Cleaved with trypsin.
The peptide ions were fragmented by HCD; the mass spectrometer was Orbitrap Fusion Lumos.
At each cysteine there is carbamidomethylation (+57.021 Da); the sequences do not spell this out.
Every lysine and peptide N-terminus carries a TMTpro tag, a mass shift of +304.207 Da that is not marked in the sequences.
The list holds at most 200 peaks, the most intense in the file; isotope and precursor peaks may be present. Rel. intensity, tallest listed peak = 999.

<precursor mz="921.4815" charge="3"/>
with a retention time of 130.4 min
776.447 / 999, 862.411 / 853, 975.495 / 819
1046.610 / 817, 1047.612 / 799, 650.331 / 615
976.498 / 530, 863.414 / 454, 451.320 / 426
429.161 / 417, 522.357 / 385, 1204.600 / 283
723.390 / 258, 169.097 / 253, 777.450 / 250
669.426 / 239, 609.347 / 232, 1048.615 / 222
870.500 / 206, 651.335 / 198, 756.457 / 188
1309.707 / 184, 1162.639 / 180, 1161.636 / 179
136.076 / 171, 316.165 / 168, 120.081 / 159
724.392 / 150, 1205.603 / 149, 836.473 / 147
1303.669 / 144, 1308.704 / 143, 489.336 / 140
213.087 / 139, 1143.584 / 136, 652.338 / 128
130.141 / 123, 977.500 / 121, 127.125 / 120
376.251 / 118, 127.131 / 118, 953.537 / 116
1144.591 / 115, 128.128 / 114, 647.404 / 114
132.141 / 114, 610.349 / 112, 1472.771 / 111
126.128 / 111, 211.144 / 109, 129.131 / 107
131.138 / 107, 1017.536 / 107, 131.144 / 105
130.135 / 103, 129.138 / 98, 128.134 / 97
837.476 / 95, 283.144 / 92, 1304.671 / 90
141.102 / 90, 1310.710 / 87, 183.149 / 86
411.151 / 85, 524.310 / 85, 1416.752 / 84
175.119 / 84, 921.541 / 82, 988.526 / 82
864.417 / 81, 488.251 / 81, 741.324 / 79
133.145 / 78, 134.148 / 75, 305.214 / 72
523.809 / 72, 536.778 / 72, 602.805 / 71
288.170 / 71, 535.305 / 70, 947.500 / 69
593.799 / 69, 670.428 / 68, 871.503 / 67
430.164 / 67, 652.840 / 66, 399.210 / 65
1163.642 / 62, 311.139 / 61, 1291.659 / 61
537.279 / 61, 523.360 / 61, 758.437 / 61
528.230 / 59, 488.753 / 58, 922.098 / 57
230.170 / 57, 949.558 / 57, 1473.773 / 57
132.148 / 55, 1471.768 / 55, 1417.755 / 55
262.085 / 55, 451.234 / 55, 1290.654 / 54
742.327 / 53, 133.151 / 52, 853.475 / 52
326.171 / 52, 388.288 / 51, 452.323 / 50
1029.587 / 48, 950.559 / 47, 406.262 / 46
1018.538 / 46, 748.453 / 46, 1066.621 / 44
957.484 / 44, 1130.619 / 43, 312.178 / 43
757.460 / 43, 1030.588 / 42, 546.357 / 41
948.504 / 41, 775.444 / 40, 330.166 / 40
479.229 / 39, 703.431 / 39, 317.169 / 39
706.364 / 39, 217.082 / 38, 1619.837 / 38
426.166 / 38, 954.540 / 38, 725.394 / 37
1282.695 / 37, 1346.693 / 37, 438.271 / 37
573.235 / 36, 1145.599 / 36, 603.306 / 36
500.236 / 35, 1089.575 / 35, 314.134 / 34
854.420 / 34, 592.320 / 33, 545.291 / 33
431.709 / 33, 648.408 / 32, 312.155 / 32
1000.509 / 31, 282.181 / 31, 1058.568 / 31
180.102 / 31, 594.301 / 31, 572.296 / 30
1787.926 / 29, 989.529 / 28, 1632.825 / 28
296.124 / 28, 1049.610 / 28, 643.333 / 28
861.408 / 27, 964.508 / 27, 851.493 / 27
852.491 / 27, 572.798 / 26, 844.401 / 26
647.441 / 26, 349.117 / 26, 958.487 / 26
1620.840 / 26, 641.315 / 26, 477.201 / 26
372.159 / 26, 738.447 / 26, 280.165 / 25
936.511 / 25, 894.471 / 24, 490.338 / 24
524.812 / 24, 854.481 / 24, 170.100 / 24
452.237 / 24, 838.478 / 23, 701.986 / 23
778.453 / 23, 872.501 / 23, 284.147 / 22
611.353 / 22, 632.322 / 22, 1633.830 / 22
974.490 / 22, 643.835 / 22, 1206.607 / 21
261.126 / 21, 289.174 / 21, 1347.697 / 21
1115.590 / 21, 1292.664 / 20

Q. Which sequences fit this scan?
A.
1. AIGTEPDTDVLSEIM(+15.99)NSFAK (confidence 99%)

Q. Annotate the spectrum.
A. 120.081 F immonium | 126.128 tag reporter | 127.125 tag reporter | 127.131 tag reporter | 128.128 tag reporter | 128.134 tag reporter | 129.131 tag reporter | 129.138 tag reporter | 130.135 tag reporter | 130.141 tag reporter | 131.138 tag reporter | 131.144 tag reporter | 132.141 tag reporter | 132.148 tag reporter | 133.145 tag reporter | 133.151 tag reporter | 134.148 tag reporter | 296.124 internal PDT-H2O | 305.214 whole tag | 312.155 internal LSE-H2O | 314.134 internal PDT | 330.166 internal LSE | 349.117 internal M(+15.99)NS | 376.251 b1 | 429.161 internal PDTD | 430.164 internal PDTD iso1 | 451.320 y1 | 452.323 y1 iso1 | 477.201 internal SEIM(+15.99) | 489.336 b2 | 490.338 b2 iso1 | 522.357 y2 | 523.360 y2 iso1 | 528.230 internal PDTDV | 546.357 b3 | 641.315 internal PDTDVL | 647.404 b4 | 648.408 b4 iso1 | 669.426 y3 | 670.428 y3 iso1 | 738.447 y4-H2O | 748.453 a5 | 756.457 y4 | 757.460 y4 iso1 | 758.437 b5-H2O | 776.447 b5 | 777.450 b5 iso1 | 778.453 b5 iso2 | 853.475 y5-NH3 | 854.481 y5-NH3 iso1 | 870.500 y5 | 871.503 y5 iso1 | 872.501 y5 iso2 | 953.537 y6-CH4SO | 954.540 y6-CH4SO iso1 | 988.526 b7 | 989.529 b7 iso1 | 1000.509 y6-NH3 | 1017.536 y6 | 1018.538 y6 iso1 | 1066.621 y7-CH4SO | 1089.575 b8 | 1130.619 y7 | 1204.600 b9 | 1205.603 b9 iso1 | 1206.607 b9 iso2 | 1282.695 y9-CH4SO | 1303.669 b10 | 1304.671 b10 iso1 | 1346.693 y9 | 1347.697 y9 iso1 | 1416.752 b11 | 1417.755 b11 iso1 | 1632.825 b13 | 1633.830 b13 iso1
Likely interfering peptide: TEDPDLPAFYFDPLINPISHR (3+), giving 175.119 y1 | 312.178 y2 | 399.210 y3 | 535.305 b2 | 609.347 y5 | 650.331 b3 | 723.390 y6 | 836.473 y7 | 862.411 b5 | 949.558 y8 | 975.495 b6 | 1046.610 y9 | 1143.584 b8 | 1161.636 y10 | 1290.654 b9 | 1308.704 y11 | 1471.768 y12